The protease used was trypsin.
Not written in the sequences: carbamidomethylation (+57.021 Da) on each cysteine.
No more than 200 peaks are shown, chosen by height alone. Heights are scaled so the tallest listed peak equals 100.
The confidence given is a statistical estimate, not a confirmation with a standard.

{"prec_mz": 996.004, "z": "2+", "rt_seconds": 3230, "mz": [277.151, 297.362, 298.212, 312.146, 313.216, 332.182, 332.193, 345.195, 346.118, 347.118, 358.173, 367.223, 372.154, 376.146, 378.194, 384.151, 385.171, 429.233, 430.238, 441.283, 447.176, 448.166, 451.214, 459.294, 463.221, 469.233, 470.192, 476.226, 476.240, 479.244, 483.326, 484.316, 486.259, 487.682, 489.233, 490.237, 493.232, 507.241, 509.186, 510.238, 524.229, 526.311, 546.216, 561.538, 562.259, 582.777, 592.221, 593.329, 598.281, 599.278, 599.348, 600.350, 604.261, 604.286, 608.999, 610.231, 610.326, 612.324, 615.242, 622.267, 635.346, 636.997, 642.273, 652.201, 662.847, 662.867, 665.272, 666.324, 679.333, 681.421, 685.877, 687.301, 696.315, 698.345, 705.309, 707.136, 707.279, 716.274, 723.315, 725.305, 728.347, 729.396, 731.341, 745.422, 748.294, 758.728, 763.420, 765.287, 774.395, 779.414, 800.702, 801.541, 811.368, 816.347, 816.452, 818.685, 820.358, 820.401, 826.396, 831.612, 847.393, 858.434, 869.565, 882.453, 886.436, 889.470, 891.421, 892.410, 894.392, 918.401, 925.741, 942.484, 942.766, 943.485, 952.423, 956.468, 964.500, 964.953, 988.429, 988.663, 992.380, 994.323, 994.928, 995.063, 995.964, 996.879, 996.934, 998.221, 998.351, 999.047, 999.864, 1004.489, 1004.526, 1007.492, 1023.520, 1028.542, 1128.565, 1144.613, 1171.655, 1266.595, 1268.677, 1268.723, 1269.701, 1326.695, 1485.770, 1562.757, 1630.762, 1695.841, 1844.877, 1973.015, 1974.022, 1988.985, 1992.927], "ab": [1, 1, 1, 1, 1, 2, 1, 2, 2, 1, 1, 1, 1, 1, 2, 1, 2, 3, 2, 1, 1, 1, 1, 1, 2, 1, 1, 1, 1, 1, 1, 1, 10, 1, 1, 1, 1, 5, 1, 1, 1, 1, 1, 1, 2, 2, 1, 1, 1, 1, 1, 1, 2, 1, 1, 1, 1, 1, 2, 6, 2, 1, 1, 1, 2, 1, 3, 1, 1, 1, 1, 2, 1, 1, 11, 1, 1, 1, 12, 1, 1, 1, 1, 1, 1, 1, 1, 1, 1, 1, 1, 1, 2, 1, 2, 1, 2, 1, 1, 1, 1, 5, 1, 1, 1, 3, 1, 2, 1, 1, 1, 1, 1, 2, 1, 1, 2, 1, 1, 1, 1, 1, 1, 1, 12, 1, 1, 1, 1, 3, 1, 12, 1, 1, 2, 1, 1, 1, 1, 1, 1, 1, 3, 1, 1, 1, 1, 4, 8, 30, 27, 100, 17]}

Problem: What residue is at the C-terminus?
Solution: K, that is, lysine.

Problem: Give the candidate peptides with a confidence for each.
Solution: IYTEDTPALPQYIGPNAK [99%]

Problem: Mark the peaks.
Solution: y3 332.193; y5 486.259; y6 599.348; y11 1171.655; y12 1268.723; b2 277.151; b3 378.194; b4 507.241; b5 622.267; b6 723.315; b7 820.358; b8 891.421; b9 1004.489; b14 1562.757; b17 1844.877; y5-NH3 469.233; b4-H2O 489.233; b5-H2O 604.261; b6-H2O 705.309; a4 479.244; internal DTPA 385.171; internal YTED 509.186; y6 M+1 600.350

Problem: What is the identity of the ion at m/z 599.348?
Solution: The annotation at m/z 599.348 is y6, which stands for the last 6 residues (IGPNAK), charge 1+.

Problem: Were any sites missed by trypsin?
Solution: Missed sites: 0.

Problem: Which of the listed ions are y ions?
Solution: y3, y5, y6, y11 and y12.